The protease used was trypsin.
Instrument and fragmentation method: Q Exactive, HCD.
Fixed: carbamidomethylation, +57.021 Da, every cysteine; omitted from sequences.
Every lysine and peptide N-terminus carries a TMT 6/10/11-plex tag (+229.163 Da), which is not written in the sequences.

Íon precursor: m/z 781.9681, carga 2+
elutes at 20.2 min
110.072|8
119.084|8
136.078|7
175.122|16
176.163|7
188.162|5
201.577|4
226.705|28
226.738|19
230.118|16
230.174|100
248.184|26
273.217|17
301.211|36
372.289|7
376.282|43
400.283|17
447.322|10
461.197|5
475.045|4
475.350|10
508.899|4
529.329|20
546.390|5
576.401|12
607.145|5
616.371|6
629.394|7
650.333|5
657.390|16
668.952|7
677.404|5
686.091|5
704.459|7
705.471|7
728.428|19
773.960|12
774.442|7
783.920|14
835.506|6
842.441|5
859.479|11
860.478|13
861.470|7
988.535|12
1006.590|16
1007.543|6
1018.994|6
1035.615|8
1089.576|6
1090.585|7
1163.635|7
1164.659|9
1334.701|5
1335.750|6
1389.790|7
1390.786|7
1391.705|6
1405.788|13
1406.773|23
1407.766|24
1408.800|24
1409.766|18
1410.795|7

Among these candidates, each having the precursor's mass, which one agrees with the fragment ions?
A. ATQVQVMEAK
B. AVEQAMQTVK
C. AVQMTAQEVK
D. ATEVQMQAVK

B, sequence AVEQAMQTVK. Matched b and y fragment ions: 4 for A, 12 for B, 5 for C and 4 for D.

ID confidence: 99%
Marked peaks:
230.174,cleaved tag
273.217,a1
301.211,b1
372.289,a2
376.282,y1
400.283,b2
475.350,y2
529.329,b3
576.401,y3
629.394,a4
657.390,b4
704.459,y4
728.428,b5
835.506,y5
842.441,b6-NH3
859.479,b6
1163.635,y8